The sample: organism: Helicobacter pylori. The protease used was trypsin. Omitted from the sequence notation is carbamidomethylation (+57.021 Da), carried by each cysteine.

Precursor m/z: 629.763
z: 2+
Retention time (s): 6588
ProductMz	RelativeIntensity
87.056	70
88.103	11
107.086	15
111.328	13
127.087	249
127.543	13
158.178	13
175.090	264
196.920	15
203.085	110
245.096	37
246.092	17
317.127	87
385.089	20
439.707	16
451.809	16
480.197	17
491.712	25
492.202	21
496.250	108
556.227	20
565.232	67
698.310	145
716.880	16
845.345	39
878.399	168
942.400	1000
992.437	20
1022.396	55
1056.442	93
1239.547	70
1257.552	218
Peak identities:
ion	m/z
y4	496.250
y6	698.310
y7	845.345
y8	942.400
y9	1056.442
b2	203.085
b3	317.127
y8-CH4SO	878.399
y9-CH4SO	992.437
a2	175.090
int. PM(ox)	245.096
int. MN	246.092
N immonium	87.056
Best candidate: AMNPM(ox)SDGYTR, confident
Mods: oxidation on M5
Elemental formula: C50H79N15O19S2
Calculated mass: 1257.5118 Da
Matched intensity: 71%
Bonds covered: 5 of 10
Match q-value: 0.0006
Protein match: Large ribosomal subunit assembly factor BipA (bipA, O25225)
Residues: 426-436
Neutral mass: 1257.511 Da
Order not fixed by the main ion series: A1-M2, S6-D7, G8-R11